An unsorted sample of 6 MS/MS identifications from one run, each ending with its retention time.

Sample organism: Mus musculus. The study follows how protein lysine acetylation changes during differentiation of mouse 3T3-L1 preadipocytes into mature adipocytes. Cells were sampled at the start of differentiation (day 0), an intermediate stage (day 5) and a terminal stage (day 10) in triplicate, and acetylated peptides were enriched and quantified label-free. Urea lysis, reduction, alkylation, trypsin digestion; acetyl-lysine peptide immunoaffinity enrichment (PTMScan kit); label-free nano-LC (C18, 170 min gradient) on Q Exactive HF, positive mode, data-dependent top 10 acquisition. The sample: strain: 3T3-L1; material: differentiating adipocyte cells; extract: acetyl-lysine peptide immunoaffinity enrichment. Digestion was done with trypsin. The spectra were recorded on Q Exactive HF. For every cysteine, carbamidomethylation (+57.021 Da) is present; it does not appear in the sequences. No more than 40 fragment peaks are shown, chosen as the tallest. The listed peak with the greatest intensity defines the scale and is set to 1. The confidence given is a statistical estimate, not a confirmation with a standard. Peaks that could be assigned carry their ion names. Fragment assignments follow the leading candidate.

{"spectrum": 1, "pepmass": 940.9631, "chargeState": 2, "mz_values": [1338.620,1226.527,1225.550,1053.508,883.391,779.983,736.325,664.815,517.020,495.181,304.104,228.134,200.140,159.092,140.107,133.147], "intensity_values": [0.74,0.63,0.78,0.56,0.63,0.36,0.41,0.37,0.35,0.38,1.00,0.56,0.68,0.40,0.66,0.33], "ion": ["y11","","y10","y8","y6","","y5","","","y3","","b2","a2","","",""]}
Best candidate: NIMK[Propionyl]LGDGLFLQCCR
Conf.: fairly confident
RT: 97.9 min

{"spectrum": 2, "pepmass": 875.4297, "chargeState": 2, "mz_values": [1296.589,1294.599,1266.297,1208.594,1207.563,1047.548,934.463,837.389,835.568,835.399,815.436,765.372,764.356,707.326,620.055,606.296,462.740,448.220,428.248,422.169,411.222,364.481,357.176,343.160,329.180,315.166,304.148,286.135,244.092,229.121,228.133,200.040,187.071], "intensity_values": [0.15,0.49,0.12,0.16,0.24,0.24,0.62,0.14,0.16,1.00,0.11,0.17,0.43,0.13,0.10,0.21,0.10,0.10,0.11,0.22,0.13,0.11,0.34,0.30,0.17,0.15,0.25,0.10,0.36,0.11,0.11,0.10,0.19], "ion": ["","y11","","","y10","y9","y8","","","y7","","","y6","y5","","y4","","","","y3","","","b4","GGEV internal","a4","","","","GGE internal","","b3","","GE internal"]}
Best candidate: LGGEVSCLVAGTK[Propionyl]CDK
Conf.: fairly confident
RT: 66.8 min

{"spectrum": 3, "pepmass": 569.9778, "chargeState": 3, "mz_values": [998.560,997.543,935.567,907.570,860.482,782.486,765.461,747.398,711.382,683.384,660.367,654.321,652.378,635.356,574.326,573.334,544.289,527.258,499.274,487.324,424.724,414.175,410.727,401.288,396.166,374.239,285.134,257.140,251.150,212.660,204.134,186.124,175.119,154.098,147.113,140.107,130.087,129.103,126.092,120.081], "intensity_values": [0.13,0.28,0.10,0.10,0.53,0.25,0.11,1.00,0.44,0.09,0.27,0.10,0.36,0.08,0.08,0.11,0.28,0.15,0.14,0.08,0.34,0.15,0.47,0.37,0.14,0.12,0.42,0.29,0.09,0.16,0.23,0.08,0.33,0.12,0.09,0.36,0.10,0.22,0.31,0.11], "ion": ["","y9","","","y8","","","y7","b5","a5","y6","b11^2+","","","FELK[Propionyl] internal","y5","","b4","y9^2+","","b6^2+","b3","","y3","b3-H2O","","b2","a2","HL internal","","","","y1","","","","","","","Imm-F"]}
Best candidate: HFELK[Propionyl]HLSSGDLLR
Conf.: fairly confident
RT: 66.0 min

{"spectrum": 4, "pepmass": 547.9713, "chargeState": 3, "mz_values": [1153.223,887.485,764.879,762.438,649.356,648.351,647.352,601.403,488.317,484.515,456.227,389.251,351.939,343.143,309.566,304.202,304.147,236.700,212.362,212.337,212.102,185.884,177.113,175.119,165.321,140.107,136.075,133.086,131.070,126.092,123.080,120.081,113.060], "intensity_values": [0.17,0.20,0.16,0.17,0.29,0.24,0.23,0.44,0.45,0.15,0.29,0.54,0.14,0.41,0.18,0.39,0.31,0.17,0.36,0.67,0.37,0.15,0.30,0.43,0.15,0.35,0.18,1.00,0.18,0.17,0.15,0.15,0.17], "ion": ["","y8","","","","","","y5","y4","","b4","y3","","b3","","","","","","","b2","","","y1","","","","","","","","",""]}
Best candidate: PNMIISVNGDLVTIR
Conf.: confident
RT: 89.0 min

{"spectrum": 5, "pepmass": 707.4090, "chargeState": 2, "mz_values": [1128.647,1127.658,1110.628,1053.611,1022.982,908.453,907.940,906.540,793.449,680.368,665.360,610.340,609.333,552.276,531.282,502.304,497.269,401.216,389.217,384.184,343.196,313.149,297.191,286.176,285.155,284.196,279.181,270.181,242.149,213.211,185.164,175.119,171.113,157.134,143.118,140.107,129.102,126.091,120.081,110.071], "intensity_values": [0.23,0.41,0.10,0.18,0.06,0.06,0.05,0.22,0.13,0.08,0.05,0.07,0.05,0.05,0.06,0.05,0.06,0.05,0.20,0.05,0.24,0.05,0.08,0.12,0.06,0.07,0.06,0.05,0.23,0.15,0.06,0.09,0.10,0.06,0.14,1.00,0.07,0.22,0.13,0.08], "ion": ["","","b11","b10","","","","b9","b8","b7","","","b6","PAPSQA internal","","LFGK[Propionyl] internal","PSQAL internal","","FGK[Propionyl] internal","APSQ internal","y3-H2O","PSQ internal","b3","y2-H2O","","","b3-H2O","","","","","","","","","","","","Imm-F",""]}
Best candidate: KPAPSQALLFGK[Propionyl]T
Conf.: fairly confident
RT: 68.0 min

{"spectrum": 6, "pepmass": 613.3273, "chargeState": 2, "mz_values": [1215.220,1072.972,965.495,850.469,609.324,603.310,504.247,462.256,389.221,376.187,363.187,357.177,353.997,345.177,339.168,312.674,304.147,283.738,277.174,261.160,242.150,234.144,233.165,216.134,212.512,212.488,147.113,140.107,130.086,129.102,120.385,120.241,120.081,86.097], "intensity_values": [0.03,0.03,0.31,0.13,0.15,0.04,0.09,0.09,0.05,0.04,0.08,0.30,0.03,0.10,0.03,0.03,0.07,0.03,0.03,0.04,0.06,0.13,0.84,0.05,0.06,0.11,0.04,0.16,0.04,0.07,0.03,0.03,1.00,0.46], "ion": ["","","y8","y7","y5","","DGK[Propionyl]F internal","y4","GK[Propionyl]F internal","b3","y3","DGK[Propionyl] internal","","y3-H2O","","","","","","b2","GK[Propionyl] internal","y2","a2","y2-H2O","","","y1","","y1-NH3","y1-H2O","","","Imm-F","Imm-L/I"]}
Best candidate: FIDGK[Propionyl]FVESK
Conf.: fairly confident
RT: 63.1 min